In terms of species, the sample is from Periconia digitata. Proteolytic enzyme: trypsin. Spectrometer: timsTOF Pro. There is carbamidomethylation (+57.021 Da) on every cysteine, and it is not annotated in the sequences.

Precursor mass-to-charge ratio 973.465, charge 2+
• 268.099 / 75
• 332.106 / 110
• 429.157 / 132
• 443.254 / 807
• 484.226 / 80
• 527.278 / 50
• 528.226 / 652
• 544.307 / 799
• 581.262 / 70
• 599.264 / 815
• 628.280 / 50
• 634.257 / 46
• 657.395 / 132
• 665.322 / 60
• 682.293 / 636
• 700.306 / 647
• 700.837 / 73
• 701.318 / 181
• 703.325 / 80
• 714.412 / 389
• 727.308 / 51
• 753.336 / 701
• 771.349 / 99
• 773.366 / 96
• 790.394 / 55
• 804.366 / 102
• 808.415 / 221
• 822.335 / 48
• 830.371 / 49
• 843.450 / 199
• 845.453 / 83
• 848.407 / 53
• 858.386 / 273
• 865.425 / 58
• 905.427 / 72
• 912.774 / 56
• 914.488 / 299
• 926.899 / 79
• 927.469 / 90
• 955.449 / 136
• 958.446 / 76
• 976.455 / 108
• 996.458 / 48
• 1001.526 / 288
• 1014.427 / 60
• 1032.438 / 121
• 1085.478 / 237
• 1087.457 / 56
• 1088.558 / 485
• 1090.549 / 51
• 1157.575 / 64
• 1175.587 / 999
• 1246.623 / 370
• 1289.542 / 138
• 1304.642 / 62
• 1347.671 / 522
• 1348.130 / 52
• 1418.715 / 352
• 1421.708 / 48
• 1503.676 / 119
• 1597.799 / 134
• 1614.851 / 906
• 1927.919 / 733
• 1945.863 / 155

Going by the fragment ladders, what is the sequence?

Charge 2+ and m/z 973.465 put the neutral mass of the precursor at 1944.915 Da.

Start at 19.018 (water plus a proton) and follow the y series from the C-terminus:
y? 443.254: +424.236 = a stretch that the mass alone does not identify
y? 544.307: +101.053 = T
y? 657.395: +113.088 = L/I
y? 714.412: +57.017 = G
y? 843.450: +129.038 = E
y? 914.488: +71.038 = A
y? 1001.526: +87.038 = S
y? 1088.558: +87.032 = S
y? 1175.587: +87.029 = S
y? 1246.623: +71.036 = A
y? 1347.671: +101.048 = T
y? 1418.715: +71.044 = A
y? 1614.851: +196.136 = tentatively P + V, order unknown
From the final y ion to the full peptide (MH+): 331.07 = a stretch that the mass alone does not identify

b series, N-terminal residue first, counted from a proton (1.007):
b? 332.106: +331.099 = a stretch that the mass alone does not identify
b? 429.157: +97.051 = P
b? 528.226: +99.069 = V
b? 599.264: +71.038 = A
b? 700.306: +101.042 = T
b? 771.349: +71.043 = A
b? 858.386: +87.037 = S
b? 1032.438: +174.052 = possibly S + S
b? 1289.542: +257.104 = tentatively A + W, or E + Q, order unknown
b? 1503.676: +214.134 = tentatively L/I + T, order unknown
Whole peptide (MH+, less water) minus the last b ion: 424.24 = a stretch that the mass alone does not identify

What the steps support is [331.099 Da]PVATASSSAEGLT[424.236 Da]; they leave the rest open. L = Leu or Ile.

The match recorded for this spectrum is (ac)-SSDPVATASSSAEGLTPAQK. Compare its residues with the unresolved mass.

The gap of 331.099 is (ac)-SSD, calculated 331.102.
The gap of 424.236 is PAQK, calculated 424.243.
The peptide's calculated mass is 1944.928 Da.

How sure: 99%
Explained peaks: {"1175.587": "y12", "1614.851": "y17", "599.264": "b6", "443.254": "y4", "544.307": "y5", "753.336": "b8-H2O", "528.226": "b5", "700.306": "b7", "682.293": "b7-H2O", "1347.671": "y14", "1088.558": "y11", "714.412": "y7", "1246.623": "y13", "1418.715": "y15", "914.488": "y9", "1001.526": "y10", "858.386": "b9", "1085.478": "b12-H2O", "843.450": "y8", "1289.542": "b14", "1597.799": "y17-NH3", "657.395": "y6", "429.157": "b4", "1032.438": "b11", "1503.676": "b16", "332.106": "b3", "771.349": "b8", "581.262": "b6-H2O", "1157.575": "y12-H2O", "1014.427": "b11-H2O", "865.425": "y18 2+", "527.278": "y5-NH3"}